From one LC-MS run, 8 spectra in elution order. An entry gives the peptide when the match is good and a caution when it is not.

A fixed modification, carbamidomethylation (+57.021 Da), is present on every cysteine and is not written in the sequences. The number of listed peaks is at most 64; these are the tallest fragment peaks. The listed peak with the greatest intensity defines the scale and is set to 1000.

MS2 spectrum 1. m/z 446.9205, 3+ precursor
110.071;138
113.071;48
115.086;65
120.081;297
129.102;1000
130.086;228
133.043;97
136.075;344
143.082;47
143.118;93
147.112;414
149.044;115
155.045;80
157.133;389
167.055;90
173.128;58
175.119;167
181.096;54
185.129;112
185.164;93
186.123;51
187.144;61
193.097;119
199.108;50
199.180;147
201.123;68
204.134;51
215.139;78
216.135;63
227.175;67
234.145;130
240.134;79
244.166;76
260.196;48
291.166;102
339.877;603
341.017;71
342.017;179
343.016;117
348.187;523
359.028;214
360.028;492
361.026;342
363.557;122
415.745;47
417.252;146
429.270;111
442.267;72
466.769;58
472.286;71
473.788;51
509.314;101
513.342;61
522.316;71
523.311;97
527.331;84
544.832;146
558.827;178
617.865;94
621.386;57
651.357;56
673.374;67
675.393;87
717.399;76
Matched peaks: {"120.081": "imm F", "129.102": "y1-H2O+", "130.086": "y1-NH3+", "147.112": "y1+", "187.144": "a2+", "204.134": "y3++", "215.139": "b2+", "260.196": "y2+", "442.267": "b4+", "651.357": "y5+"}
Best match: TLNIVFPM(ox)FIK (medium, 75%)

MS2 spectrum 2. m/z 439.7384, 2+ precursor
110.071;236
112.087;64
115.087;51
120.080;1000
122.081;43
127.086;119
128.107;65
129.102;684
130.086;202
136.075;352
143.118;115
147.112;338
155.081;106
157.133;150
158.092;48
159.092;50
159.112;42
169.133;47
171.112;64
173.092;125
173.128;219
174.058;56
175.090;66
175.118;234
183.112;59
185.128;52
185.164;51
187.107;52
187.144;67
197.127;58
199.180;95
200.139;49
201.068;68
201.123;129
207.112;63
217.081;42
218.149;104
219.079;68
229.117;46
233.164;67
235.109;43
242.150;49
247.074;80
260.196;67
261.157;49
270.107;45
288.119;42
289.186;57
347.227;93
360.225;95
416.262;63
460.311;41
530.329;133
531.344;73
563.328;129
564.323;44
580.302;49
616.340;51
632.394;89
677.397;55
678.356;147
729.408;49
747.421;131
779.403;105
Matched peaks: {"129.102": "y1-H2O+", "130.086": "y1-NH3+", "147.112": "y1+", "219.079": "a2+", "247.074": "b2+", "260.196": "y2+", "347.227": "y3+", "460.311": "y4+", "531.344": "y5+", "632.394": "y6+", "729.408": "y7-H2O+", "747.421": "y7+"}
Best match: MDTALSLK (high, 99%)
Theoretical neutral mass: 877.4579 Da
Precursor mass error: +4.9 ppm
Explained intensity: 26%

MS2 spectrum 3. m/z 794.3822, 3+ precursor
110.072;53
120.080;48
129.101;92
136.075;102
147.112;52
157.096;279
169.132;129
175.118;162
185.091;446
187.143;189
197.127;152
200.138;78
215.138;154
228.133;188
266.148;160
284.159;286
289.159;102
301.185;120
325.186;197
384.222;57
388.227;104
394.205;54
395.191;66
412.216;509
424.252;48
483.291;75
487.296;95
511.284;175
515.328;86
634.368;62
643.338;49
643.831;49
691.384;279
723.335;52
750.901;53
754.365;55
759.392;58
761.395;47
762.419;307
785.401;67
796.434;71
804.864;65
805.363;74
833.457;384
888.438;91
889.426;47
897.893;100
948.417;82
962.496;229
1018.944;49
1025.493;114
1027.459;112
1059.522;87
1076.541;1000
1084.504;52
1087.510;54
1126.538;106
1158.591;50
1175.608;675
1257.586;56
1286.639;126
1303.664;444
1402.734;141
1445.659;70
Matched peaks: {"110.072": "imm H", "136.075": "imm Y", "175.118": "y1+", "187.143": "a2+", "197.127": "b2-H2O+", "215.138": "b2+", "515.328": "y5+", "723.335": "y13++", "759.392": "y7+", "804.864": "y14++", "805.363": "y14++ iso1", "888.438": "y8+", "897.893": "y16++", "948.417": "y17++", "1018.944": "y19-NH3++", "1025.493": "y9+", "1027.459": "y19++", "1126.538": "y10+", "1257.586": "y11+", "1445.659": "y13+"}
Best match: LTLGTTGEYSTMTHEEDAAVVR (high, 99%)
Theoretical neutral mass: 2380.1217 Da
Precursor mass error: +1.3 ppm
Explained intensity: 20%

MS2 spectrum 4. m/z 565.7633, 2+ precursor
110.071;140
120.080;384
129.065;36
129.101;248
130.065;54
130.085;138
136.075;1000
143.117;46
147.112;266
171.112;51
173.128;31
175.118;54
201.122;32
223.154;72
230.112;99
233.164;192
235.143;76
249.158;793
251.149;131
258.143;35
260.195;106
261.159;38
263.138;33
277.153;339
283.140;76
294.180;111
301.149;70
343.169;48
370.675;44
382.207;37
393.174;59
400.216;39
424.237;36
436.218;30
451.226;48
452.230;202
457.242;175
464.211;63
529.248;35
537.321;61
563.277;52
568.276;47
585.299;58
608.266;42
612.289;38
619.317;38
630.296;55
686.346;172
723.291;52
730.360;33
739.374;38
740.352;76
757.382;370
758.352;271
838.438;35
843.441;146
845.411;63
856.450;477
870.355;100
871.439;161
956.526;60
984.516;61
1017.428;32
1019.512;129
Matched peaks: {"120.080": "imm F", "129.101": "y1-H2O+", "130.085": "y1-NH3+", "147.112": "y1+", "233.164": "a2+", "258.143": "y2-NH3+", "261.159": "b2+", "608.266": "y5+", "723.291": "y6+", "870.355": "y7+", "1017.428": "y8+"}
Best match: LFFDSDMQK (fairly high, 85%)
Theoretical neutral mass: 1129.5114 Da
Precursor mass error: +0.6 ppm
Explained intensity: 19%

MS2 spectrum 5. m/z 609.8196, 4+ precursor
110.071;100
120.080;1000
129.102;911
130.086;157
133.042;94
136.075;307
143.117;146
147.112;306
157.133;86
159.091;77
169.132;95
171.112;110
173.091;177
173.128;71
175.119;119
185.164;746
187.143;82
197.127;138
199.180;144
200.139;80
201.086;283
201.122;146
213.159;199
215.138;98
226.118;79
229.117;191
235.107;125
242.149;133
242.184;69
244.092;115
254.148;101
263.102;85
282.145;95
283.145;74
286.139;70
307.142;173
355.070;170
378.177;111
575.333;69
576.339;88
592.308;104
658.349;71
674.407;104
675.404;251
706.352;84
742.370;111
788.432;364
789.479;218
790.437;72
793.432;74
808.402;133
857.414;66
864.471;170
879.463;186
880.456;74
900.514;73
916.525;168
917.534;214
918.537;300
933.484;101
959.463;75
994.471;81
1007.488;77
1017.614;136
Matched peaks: {"120.080": "imm F", "129.102": "y1-H2O+", "130.086": "y1-NH3+", "133.042": "imm C(cam)", "147.112": "y1+", "185.164": "a2+", "213.159": "b2+", "307.142": "y2+", "378.177": "y3+", "592.308": "y5+", "742.370": "b7+", "788.432": "y7+", "790.437": "y13++", "916.525": "y8+", "933.484": "y16++"}
Best match: LVDDKGNDFFQQLKPVTIACK (high, 99%)
Theoretical neutral mass: 2435.2519 Da
Precursor mass error: -1.1 ppm
Explained intensity: 43%

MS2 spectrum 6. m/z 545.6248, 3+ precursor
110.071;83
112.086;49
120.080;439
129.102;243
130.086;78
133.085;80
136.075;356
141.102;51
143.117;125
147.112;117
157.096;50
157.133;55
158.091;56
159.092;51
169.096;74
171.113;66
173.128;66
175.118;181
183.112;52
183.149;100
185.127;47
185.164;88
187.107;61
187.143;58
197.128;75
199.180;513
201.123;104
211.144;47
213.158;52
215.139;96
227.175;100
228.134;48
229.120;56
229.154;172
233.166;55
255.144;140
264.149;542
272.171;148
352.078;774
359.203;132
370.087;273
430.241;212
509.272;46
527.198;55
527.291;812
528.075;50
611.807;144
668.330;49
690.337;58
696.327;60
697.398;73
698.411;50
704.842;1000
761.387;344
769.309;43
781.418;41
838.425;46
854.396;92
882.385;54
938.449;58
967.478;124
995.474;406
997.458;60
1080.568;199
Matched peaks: {"112.086": "imm R-NH3", "120.080": "imm F", "141.102": "internal PA-CO", "143.117": "internal LG-CO", "158.091": "y1-NH3+", "169.096": "internal PA", "171.113": "internal LG", "175.118": "y1+", "183.149": "internal IP-CO", "199.180": "a2+", "211.144": "internal IP", "227.175": "b2+", "228.134": "internal NL", "255.144": "y2-NH3+", "264.149": "y5++", "272.171": "y2+", "359.203": "y3+", "430.241": "y4+", "527.291": "y5+", "696.327": "b6+", "697.398": "y7+", "704.842": "y13++", "761.387": "y14++", "938.449": "b8+", "967.478": "a9+", "995.474": "b9+"}
Best match: LLGEFNLEGIPASPR with a sodium ion in place of a proton (+21.982 Da) (unlocalised) (fairly high, 90%)

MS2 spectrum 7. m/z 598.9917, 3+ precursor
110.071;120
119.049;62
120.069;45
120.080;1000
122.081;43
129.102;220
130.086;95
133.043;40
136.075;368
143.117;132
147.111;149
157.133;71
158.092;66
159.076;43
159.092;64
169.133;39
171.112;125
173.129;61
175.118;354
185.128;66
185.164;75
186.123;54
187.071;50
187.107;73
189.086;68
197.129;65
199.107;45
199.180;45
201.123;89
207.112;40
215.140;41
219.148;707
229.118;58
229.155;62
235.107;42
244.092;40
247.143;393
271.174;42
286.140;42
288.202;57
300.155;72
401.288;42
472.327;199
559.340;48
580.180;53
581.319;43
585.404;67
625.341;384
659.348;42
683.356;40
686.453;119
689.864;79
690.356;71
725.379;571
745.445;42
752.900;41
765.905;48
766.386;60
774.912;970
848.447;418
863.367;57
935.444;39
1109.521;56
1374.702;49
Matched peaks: {"120.080": "imm F", "143.117": "internal VA-CO", "157.133": "internal IA-CO", "158.092": "y1-NH3+", "171.112": "internal VA", "173.129": "internal TV-CO", "175.118": "y1+", "185.128": "internal IA", "197.129": "internal TI-H2O", "199.107": "internal PT", "201.123": "internal TV", "215.140": "internal TI", "219.148": "a2+", "247.143": "b2+", "271.174": "y2-NH3+", "288.202": "y2+", "300.155": "internal VAE", "401.288": "y3+", "472.327": "y4+", "585.404": "y5+", "625.341": "y11++", "686.453": "y6+", "689.864": "y12++", "725.379": "y13++", "765.905": "y14-H2O++", "774.912": "y14++", "848.447": "y15++", "1109.521": "b10+"}
Best match: VFVAEPTVEDTIAILR plus a sodium ion in place of a proton (+21.982 Da), site not determined (fairly high, 90%)

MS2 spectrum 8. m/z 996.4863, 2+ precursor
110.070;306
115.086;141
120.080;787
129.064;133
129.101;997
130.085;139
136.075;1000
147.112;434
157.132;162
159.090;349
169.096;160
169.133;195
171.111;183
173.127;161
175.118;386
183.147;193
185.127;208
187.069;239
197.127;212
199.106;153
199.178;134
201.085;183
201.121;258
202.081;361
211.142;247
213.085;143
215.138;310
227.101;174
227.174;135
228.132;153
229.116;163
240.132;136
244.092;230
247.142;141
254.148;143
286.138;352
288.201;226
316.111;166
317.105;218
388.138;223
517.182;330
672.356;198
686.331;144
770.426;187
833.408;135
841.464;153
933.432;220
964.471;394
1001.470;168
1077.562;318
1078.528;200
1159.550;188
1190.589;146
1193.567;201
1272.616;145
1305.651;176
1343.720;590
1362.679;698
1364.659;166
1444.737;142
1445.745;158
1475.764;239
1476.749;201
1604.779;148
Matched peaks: {"129.101": "y1-H2O+", "130.085": "y1-NH3+", "147.112": "y1+", "202.081": "b2+", "286.138": "internal IGD", "316.111": "internal DAE", "317.105": "b3+", "388.138": "b4+", "517.182": "b5+", "964.471": "y9+", "1077.562": "y10+", "1305.651": "y12+", "1362.679": "y13+", "1475.764": "y14+", "1604.779": "y15+"}
Best match: NSDAEIGDIISEAMDKVGK (fairly high, 90%)
Theoretical neutral mass: 1990.9517 Da
Precursor mass error: +3.2 ppm
Explained intensity: 32%

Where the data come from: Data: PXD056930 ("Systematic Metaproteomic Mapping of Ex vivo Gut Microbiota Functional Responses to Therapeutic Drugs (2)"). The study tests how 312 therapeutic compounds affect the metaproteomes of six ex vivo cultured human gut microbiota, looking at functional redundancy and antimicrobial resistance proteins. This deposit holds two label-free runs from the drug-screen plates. Sample details: organism: human gut metagenome; material: feces (ex vivo cultured gut microbiota). Digestion enzyme: trypsin. The instrument was Orbitrap Exploris 480, and the fragmentation method was HCD.